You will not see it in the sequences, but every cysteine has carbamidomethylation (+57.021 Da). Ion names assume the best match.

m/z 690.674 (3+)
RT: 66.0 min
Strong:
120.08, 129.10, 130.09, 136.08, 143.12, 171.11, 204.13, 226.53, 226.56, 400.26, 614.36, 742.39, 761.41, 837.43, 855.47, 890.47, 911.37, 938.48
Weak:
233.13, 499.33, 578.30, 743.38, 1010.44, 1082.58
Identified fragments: 204.13 -> y2+ +GK | 400.26 -> y4+ +PV | 499.33 -> y5+ +V | 614.36 -> y6+ +D | 761.41 -> y7+ +F | 890.47 -> y8+ +E | 171.11 -> b2+ +VA | 129.10 -> y1-H2O+ | 130.09 -> y1-NH3+ | 143.12 -> a2+ | 120.08 -> imm(F) | 136.08 -> imm(Y)
Assignment: VAPYDKYDEVEFDVPVGK - 0.90
Modifications: none | Bonds covered: 7 of 17 | Source protein: NADH-quinone oxidoreductase subunit D domain-containing protein (FOMPIDRAFT_1014731, S8FQE8) | Order taken from the database: V1-A2, P3-V10, P15-V16, G17-K18

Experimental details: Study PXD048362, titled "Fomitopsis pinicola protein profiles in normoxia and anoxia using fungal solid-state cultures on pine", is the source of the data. Source organism: Fomitopsis pinicola. Shotgun proteomics compared the brown-rot fungus Fomitopsis pinicola grown in solid-state culture on pine wood under normoxia (air) and anoxia (nitrogen). The aim was to characterise the molecular changes, including wood-degrading enzymes, induced by each atmosphere. The peptides result from digestion with trypsin. For these measurements the instrument was Orbitrap Exploris 480.